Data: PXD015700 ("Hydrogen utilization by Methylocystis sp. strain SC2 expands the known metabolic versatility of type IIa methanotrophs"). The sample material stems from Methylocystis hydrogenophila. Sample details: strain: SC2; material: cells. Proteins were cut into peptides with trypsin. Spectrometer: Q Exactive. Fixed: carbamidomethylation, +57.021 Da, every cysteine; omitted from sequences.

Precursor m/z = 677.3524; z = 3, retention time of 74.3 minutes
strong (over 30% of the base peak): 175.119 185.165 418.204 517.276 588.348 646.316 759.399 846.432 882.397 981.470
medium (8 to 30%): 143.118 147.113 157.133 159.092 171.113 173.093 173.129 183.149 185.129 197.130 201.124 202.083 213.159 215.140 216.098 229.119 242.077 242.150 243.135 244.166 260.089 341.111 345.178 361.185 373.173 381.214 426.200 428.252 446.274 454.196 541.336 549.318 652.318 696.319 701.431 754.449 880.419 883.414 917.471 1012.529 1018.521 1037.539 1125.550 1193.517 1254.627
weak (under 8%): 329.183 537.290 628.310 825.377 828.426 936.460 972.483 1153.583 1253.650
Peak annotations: 175.12: y1 +R, 361.19: y3 +GE, 418.20: y4 +G, 517.28: y5 +V, 646.32: y6 +E, 759.40: y7 +I, 846.43: y8 +S, 917.47: y9 +A, 1018.52: y10 +T, 213.16: b2 +VL, 428.25: b4 +SQ, 541.34: b5 +L, 754.45: b8 +GGV, 1012.53: b10 +EE, 628.31: y6-H2O, 828.43: y8-H2O, 1253.65: b13-H2O, 1254.63: b13-NH3, 185.17: a2, 143.12: int LG-CO, 171.11: int LG, 173.09: int TA, 173.13: int LS-CO, 201.12: int LS, 215.14: int IE-CO, 216.10: int SQ, 229.12: int VE, 242.15: int QL, 243.14: int IE, 329.18: int LSQ
Peptide matches:
  VLSQLGGVEETASIEVGGER, firm
Modified residues: none | Precursor mass error: +1.3 ppm | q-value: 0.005 | Observed mass: 2029.035 Da